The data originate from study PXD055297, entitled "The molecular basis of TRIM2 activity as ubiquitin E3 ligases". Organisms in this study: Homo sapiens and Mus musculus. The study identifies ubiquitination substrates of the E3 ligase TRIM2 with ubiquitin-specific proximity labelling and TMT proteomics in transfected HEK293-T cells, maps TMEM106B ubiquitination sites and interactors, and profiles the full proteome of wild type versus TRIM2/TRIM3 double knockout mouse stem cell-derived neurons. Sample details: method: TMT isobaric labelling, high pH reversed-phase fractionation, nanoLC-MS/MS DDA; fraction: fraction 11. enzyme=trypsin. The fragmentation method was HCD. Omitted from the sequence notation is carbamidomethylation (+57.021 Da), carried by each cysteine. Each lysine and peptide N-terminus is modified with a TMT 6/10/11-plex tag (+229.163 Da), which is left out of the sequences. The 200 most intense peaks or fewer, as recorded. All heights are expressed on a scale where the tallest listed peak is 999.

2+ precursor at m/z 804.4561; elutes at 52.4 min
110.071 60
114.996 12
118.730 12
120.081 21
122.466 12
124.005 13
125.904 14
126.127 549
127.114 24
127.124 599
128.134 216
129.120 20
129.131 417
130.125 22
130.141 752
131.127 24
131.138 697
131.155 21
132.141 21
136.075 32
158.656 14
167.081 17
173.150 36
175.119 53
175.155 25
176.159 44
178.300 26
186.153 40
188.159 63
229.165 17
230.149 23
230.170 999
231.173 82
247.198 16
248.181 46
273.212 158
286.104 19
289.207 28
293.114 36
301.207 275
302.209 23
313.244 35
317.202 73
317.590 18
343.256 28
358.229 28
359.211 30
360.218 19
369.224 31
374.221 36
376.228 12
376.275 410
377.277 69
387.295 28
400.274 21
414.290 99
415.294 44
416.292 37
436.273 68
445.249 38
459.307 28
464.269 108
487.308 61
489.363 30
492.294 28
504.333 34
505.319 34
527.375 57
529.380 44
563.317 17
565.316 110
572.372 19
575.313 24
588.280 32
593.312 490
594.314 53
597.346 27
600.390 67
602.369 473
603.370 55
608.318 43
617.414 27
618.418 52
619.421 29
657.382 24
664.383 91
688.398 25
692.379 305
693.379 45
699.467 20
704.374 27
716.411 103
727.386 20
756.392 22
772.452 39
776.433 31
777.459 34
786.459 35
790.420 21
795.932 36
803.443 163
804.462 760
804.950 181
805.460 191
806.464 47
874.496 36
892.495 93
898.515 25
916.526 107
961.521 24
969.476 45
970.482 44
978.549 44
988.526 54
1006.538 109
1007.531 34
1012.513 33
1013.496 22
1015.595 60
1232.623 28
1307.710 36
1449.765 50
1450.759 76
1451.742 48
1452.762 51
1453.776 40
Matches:
1. AYEVLSNPEK - 99%
Modified residues: only the fixed ones | Precursor neutral mass: 1606.898 Da | Termini: one end was not made by the enzyme | Residues the ladder does not order: L5-S6
Marked peaks:
376.28  y1
505.32  y2
602.37  y3
716.41  y4
916.53  y6
1015.60  y7
1307.71  y9
301.21  b1
464.27  b2
593.31  b3
692.38  b4
892.50  b6
1006.54  b7
1232.62  b9
487.31  y2-H2O
898.52  y6-H2O
988.53  b7-H2O
273.21  a1
436.27  a2
565.32  a3
664.38  a4
978.55  a7
795.93  precursor-NH3 2+
293.11  internal-YE
136.08  immonium Y
230.17  cleaved tag
126.13  reporter
127.12  reporter
128.13  reporter
129.13  reporter
130.14  reporter
131.14  reporter
132.14  reporter isotope
231.17  cleaved tag isotope
302.21  b1 isotope
377.28  y1 isotope
594.31  b3 isotope
603.37  y3 isotope
693.38  b4 isotope